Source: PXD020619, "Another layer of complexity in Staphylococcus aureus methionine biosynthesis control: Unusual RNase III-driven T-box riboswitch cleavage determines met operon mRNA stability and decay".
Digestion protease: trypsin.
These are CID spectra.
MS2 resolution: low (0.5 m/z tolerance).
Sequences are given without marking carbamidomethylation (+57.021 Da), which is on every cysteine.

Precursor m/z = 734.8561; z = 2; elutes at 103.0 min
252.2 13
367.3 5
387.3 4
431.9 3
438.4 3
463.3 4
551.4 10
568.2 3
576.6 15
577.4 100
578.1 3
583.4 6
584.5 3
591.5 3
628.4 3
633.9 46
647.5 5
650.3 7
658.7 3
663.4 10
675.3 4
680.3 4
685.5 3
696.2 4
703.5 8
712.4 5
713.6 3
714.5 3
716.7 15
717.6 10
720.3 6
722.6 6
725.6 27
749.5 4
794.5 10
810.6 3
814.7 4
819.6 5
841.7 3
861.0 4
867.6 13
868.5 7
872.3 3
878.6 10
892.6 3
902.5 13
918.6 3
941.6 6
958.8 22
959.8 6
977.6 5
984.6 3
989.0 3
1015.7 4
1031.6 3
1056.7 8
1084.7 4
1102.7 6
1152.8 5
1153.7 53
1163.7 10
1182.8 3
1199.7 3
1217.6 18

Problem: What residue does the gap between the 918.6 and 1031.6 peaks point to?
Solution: The gap comes to 113.0. The residue that fits is leucine or isoleucine (L/I), residue mass 113.1.

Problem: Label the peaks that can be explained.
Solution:
ion	m/z
y2	252.2
y3	367.3
y4	438.4
y5	551.4
y7	794.5
y8	941.6
y9	1056.7
y10	1153.7
y10^2+	577.4
y11^2+	633.9
b6	675.3
b8	918.6
b9	1031.6
b10	1102.7
b11	1217.6
y6-NH3	663.4
b10-H2O	1084.7
b11-H2O	1199.7

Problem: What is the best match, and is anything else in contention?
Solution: SDLPDFNEIADPK[+8.0142] (confidence 99%)

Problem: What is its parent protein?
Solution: 16S rRNA (cytosine(967)-C(5))-methyltransferase (NWMN_1127, A0A0H3KCD6), residues 126 to 138.

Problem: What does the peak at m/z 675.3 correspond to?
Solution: m/z 675.3 is b6: the first 6 residues (SDLPDF), charge 1+.

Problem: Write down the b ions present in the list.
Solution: b6, b8, b9, b10 and b11.